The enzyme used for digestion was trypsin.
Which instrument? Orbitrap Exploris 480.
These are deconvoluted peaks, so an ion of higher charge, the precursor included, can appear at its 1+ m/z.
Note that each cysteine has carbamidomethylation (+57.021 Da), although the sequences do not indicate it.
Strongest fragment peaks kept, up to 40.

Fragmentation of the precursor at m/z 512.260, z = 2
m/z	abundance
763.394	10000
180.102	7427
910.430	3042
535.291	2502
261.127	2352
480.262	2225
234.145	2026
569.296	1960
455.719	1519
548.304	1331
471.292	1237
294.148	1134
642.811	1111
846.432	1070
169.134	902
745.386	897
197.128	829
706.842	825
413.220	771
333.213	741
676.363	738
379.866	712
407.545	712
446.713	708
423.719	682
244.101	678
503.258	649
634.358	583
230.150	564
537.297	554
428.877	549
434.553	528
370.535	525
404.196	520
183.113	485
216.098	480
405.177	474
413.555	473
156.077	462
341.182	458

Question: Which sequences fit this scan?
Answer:
1. IM(ox)SQSQVSK 99%

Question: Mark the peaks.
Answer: 234.145 = y2 | 333.213 = y3 | 548.304 = y5 | 676.363 = y6 | 763.394 = y7 | 910.430 = y8 | 455.719 = y8²⁺ | 261.127 = b2 | 745.386 = y7-H2O | 846.432 = y8-CH4SO | 423.719 = y8-CH4SO²⁺ | 446.713 = y8-H2O²⁺ | 197.128 = b2-CH4SO | 480.262 = parent-CH4SO²⁺ | 503.258 = parent-H2O²⁺ | 216.098 = int(SQ)

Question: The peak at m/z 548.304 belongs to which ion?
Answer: The peak at m/z 548.304 is y5: the last 5 residues (SQVSK), charge 1+.

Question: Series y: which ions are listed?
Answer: y2, y3, y5, y6, y7 and y8.